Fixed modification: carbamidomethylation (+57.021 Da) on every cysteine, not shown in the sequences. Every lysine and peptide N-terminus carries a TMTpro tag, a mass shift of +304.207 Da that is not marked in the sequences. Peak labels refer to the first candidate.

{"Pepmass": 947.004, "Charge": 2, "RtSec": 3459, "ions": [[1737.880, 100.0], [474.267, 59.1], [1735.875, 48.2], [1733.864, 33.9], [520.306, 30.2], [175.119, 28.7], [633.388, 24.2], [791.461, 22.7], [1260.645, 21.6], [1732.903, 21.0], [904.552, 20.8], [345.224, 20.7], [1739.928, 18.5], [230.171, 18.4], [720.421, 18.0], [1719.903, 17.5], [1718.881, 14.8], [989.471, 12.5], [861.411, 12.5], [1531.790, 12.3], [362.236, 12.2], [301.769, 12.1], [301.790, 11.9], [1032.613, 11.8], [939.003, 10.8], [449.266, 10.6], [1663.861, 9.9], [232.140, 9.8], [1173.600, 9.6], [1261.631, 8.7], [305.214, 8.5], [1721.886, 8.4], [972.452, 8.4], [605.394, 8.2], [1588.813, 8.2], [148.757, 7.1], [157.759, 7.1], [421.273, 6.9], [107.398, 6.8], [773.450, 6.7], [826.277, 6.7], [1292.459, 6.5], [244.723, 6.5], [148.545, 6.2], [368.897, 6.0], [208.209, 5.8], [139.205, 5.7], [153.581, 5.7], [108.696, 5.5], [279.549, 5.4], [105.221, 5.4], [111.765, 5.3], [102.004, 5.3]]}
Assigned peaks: {"y1": 175.119, "y2": 232.140, "intact tag": 305.214, "y3": 345.224, "b1": 362.236, "a2": 421.273, "b2": 449.266, "y4": 474.267, "b3": 520.306, "a4": 605.394, "b4": 633.388, "b5": 720.421, "b6-H2O": 773.450, "b6": 791.461, "y8": 861.411, "b7": 904.552, "y9-NH3": 972.452, "y9": 989.471, "b8": 1032.613, "y11": 1173.600, "y15": 1531.790, "b15": 1718.881}
What it could be:
1. GSALSALQGTNDEIGR, probability 0.99
Modified residues: only the fixed ones
Elemental formula: C72[13C]7H134N22[15N]2O29
Monoisotopic mass: 1891.9924 Da
Matched intensity: 45%
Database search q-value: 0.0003

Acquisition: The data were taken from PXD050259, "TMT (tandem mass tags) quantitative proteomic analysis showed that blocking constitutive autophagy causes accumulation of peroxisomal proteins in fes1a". The specimen is from Arabidopsis thaliana. Experimental condition: material: seedlings; medium: MS solid medium. Protein digestion was performed with trypsin. MS/MS on Q Exactive HF, fragmentation by HCD.